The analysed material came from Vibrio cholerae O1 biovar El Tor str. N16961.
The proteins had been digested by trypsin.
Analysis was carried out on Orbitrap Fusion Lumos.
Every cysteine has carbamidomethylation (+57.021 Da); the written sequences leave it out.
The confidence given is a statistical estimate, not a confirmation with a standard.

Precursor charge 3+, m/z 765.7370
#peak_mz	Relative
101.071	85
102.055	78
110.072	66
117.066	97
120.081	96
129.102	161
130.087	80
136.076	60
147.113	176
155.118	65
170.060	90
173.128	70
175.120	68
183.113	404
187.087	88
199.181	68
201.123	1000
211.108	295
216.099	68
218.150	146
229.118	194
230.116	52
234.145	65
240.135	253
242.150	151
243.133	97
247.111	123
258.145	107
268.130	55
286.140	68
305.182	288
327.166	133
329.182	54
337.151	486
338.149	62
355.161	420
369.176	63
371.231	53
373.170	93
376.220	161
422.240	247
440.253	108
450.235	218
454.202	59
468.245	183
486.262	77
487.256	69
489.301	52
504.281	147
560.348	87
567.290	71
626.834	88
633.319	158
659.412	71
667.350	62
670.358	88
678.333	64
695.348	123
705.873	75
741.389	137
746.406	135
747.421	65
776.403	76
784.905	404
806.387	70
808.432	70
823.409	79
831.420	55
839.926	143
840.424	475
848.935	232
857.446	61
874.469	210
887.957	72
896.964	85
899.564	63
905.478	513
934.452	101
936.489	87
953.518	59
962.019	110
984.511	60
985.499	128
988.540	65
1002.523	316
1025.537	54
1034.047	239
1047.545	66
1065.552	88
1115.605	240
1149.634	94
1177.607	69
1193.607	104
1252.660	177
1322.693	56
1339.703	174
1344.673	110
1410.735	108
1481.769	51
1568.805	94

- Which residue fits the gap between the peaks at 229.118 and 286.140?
  The difference is 57.022, which corresponds to glycine (G), residue mass 57.021.

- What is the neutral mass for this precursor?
  2294.189 Da, which is the difference m/z − 1.00728 multiplied by 3.

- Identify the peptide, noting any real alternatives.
  EVGSILQSAASHIQQLEQASAK
Estimated confidence: near certain

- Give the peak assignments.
  101.071 Q immonium | 102.055 a1 | 110.072 H immonium | 129.102 y1-H2O | 130.087 y1-NH3 | 147.113 y1 | 201.123 a2 | 211.108 b2-H2O | 216.099 internal QS | 218.150 y2 | 229.118 b2 | 242.150 internal LQ | 243.133 internal LE | 258.145 a3 | 268.130 b3-H2O | 286.140 b3 | 305.182 y3 | 329.182 internal LQS | 355.161 b4-H2O | 371.231 internal GSIL | 373.170 b4 | 376.220 y4 | 468.245 b5-H2O | 487.256 y5-NH3 | 504.281 y5 | 626.834 y11²⁺ | 633.319 y6 | 670.358 y12²⁺ | 705.873 y13²⁺ | 741.389 y14²⁺ | 746.406 y7 | 784.905 y15²⁺ | 839.926 y16-H2O²⁺ | 840.424 y16-NH3²⁺ | 848.935 y16²⁺ | 874.469 y8 | 887.957 b17-NH3²⁺ | 896.964 y17-NH3²⁺ | 905.478 y17²⁺ | 962.019 y18²⁺ | 984.511 y9-H2O | 985.499 y9-NH3 | 1002.523 y9 | 1034.047 y20²⁺ | 1115.605 y10 | 1252.660 y11 | 1339.703 y12 | 1410.735 y13 | 1481.769 y14 | 1568.805 y15

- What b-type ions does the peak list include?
  b2, b3 and b4.